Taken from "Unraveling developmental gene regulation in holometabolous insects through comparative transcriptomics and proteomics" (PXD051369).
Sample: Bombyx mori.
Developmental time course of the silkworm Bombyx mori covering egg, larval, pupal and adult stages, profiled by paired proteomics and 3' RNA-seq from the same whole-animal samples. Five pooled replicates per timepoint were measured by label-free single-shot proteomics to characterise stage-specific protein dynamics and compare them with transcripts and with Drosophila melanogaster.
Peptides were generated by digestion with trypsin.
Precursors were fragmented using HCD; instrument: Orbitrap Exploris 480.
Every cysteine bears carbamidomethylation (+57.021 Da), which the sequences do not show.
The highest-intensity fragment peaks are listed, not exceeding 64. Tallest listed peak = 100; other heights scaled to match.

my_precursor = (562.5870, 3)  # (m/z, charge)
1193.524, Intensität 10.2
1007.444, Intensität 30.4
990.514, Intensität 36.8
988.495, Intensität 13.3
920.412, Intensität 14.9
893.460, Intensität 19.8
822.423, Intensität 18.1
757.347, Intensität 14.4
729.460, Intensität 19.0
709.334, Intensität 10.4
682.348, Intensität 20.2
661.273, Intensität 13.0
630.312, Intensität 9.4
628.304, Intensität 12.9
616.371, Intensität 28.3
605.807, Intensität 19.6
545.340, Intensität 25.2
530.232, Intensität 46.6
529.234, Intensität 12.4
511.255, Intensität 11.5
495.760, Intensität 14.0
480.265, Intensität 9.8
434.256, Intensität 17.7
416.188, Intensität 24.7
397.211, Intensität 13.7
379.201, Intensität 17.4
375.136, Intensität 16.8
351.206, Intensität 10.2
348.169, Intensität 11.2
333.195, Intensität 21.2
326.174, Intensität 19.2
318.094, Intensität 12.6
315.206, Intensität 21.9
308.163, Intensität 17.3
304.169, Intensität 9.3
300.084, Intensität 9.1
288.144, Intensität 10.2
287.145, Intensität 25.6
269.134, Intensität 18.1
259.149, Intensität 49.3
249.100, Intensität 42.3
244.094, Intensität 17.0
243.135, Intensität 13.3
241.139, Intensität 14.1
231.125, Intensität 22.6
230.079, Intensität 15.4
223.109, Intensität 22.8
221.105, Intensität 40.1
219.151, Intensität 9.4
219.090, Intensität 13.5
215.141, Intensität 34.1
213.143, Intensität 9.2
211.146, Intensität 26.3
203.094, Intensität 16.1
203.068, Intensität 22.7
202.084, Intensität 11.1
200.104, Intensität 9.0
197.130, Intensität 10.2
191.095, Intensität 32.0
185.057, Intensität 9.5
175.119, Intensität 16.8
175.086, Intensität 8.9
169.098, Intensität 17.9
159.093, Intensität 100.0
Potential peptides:
1) LESYWSYEVCHGR: 0.99
Chemical formula: C75H104N20O23S; Error: +5.2 ppm; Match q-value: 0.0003
Explained peaks:
175.119 → y(1) +R
529.234 → y(4) +CHG
628.304 → y(5) +V
757.347 → y(6) +E
920.412 → y(7) +Y
1007.444 → y(8) +S
1193.524 → y(9) +W
243.135 → b(2) +LE
215.141 → a(2)
159.093 → W immonium